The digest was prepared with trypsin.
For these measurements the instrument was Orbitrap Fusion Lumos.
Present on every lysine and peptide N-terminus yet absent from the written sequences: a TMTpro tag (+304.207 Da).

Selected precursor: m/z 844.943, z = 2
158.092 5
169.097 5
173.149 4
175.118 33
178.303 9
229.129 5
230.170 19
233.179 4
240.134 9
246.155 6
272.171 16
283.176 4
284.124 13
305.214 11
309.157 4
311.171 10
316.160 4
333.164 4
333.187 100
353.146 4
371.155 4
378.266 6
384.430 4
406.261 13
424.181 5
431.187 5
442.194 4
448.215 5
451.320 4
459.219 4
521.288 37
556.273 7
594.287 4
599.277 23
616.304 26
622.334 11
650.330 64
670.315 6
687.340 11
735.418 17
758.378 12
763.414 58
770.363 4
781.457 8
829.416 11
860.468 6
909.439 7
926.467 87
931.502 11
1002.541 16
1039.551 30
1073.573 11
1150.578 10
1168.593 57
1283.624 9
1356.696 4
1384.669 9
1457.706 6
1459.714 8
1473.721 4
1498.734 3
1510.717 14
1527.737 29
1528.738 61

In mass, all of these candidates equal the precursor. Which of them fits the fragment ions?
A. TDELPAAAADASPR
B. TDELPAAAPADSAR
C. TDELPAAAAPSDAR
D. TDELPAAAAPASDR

Option B. Matched b and y fragment ions: 18 for A, 21 for B, 19 for C and 18 for D.

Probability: 0.99
Ions assigned: 333.187 (y3) | 926.467 (y10) | 650.330 (b3) | 763.414 (b4) | 1168.593 (y12) | 521.288 (b2) | 175.118 (y1) | 1039.551 (y11) | 616.304 (y6) | 599.277 (y6-NH3) | 735.418 (a4) | 1002.541 (b7) | 406.261 (b1) | 284.124 (int PAD) | 758.378 (y8) | 829.416 (y9) | 305.214 (cleaved tag) | 931.502 (b6) | 622.334 (a3) | 1073.573 (b8) | 687.340 (y7) | 311.171 (int PAAA) | 1150.578 (y12-H2O) | 1283.624 (y13) | 240.134 (int PAA) | 909.439 (y10-NH3) | 378.266 (a1) | 246.155 (y2) | 670.315 (y7-NH3) | 860.468 (b5) | 158.092 (y1-NH3) | 431.187 (y4-NH3) | 229.129 (y2-NH3) | 448.215 (y4) | 169.097 (int PA) | 1356.696 (b11) | 371.155 (int PADS) | 316.160 (y3-NH3) | 442.194 (int PADSA)